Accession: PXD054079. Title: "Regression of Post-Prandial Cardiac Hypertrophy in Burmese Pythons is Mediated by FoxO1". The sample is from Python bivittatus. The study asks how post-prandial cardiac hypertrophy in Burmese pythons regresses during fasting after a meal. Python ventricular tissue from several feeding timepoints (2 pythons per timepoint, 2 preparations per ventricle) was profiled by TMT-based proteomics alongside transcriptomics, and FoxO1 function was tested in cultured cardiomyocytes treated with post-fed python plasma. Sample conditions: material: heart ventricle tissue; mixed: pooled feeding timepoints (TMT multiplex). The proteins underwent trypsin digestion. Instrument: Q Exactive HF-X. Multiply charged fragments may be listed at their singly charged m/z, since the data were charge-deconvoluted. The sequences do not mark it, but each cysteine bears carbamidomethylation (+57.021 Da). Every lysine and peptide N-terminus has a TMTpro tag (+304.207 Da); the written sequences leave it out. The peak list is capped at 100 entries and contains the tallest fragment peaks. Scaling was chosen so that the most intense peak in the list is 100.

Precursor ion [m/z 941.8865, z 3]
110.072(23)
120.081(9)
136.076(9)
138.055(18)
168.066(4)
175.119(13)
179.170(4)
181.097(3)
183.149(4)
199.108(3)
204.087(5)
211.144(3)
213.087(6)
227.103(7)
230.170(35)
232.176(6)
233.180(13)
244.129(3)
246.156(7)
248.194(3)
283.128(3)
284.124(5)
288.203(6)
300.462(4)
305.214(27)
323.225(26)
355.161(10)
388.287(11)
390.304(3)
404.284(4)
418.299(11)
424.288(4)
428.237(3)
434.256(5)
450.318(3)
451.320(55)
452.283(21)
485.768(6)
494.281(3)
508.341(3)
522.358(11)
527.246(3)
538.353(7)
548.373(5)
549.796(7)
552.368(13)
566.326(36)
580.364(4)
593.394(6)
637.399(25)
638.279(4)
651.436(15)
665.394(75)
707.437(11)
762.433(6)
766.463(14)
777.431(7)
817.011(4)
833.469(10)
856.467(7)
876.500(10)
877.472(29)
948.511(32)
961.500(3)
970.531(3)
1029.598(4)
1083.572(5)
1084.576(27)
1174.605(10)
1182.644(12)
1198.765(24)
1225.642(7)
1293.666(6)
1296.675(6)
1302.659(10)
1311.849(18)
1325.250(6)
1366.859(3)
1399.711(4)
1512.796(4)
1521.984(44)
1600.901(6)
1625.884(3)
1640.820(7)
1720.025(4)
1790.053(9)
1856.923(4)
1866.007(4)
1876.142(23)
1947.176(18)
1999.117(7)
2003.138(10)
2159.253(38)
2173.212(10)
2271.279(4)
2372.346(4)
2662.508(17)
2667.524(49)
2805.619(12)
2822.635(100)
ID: FNVPDAPEQPIIKDVTK
Conf.: confident, 99%
Elemental formula: C111[13C]21H214N24[15N]6O36
Explained intensity: 49%
Bonds covered: 14 of 16
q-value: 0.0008
Taxon: Python bivittatus
Order not fixed by the main ion series: P4-D5, P7-E8
Matched peaks: {"immonium F": 120.081, "int(PI-CO)": 183.149, "int(PE-CO)": 199.108, "int(PI)": 211.144, "int(PD)": 213.087, "int(PE)": 227.103, "int(PDA)": 284.124, "tag ion": 305.214, "int(PEQ)": 355.161, "a1": 424.288, "y1": 451.320, "b1": 452.283, "y2": 552.368, "b2": 566.326, "a3": 637.399, "int(PDAPEQ)": 638.279, "y3": 651.436, "b3": 665.394, "y4": 766.463, "y9-NH3 2+": 817.011, "b5": 877.472, "b6": 948.511, "b13 2+": 1029.598, "b8": 1174.605, "y5": 1198.765, "b9": 1302.659, "y6": 1311.849, "b10": 1399.711, "b11": 1512.796, "y8": 1521.984, "b12": 1625.884, "y11": 1876.142, "y12": 1947.176, "y14": 2159.253, "b14": 2173.212}